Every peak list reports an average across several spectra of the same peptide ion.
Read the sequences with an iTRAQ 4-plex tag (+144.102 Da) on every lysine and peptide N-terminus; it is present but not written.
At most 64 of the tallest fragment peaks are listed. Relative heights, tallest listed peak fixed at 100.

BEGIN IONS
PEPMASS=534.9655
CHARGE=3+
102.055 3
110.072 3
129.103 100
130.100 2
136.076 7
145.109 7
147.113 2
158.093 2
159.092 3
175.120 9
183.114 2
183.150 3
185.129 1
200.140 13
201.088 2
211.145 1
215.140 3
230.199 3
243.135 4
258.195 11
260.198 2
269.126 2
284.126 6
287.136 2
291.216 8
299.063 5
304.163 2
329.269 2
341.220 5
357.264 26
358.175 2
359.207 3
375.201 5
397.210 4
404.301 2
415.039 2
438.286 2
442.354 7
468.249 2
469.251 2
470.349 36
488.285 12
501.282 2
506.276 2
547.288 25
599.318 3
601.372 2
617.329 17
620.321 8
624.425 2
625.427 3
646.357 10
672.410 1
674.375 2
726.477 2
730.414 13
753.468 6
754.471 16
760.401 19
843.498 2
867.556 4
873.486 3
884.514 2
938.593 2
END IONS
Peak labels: 102.055 = imm E, 145.109 = whole tag, 158.093 = y1-NH3, 175.120 = y1, 230.199 = a1, 258.195 = b1, 287.136 = y2-NH3, 304.163 = y2, 341.220 = internal-NIL, 358.175 = y3-NH3, 375.201 = y3, 488.285 = y4, 547.288 = b4, 599.318 = y5-H2O, 617.329 = y5, 646.357 = b5, 730.414 = y6, 760.401 = b6, 843.498 = y7, 873.486 = b7
Hits: {"LSSDVNILELAER": "99%"}
Explained intensity: 34%
Stretches of unproven order: S2-D4

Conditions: The biological source of the sample is Plasmodium falciparum. Fragmentation technique: HCD.